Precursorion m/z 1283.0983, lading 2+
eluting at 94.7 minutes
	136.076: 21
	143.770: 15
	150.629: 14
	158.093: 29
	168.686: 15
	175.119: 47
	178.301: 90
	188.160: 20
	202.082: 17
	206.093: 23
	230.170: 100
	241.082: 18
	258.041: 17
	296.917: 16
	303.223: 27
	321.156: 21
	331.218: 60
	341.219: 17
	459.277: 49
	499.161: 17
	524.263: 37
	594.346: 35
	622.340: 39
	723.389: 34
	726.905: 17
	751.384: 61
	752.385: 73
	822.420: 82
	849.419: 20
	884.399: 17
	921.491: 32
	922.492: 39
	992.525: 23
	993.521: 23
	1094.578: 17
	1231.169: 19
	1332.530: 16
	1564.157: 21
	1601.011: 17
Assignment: (+229.16)-TQYEAVATSNMQETEEWYR
Reliability: 99%
Calculated monoisotopic mass: 2564.1692 Da | Bonds covered: 9 of 18 | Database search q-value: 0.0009 | Taxon: Mus musculus
Fragment matches: 136.076 is immonium Y, 158.093 is y(1)-NH3, 175.119 is y(1), 202.082 is SN internal, 230.170 is cleaved tag, 303.223 is a(1), 321.156 is y(2)-NH3, 331.218 is b(1), 459.277 is b(2), 524.263 is y(3), 594.346 is a(3), 622.340 is b(3), 723.389 is a(4), 751.384 is b(4), 822.420 is b(5), 921.491 is b(6), 992.525 is b(7), 993.521 is b(7) M+1

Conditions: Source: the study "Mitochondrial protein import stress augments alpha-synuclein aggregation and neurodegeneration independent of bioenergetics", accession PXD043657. Organism of origin: Mus musculus. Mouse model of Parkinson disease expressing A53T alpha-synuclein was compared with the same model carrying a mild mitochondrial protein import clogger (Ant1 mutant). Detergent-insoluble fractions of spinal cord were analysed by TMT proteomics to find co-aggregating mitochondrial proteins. Triton X-100 insoluble spinal cord fraction, EasyPep trypsin/Lys-C digestion, TMT labelling, pooled, high-pH reversed-phase fractionation into 8 fractions, 135 min nanoLC gradient, Orbitrap Fusion Lumos, MS2 at 50k resolution. Recorded for this sample: material: spinal cord, Triton X-100 insoluble fraction; extract: 0.5% Triton X-100 insoluble fraction. The peptides result from digestion with trypsin. Instrument = Orbitrap Fusion Lumos.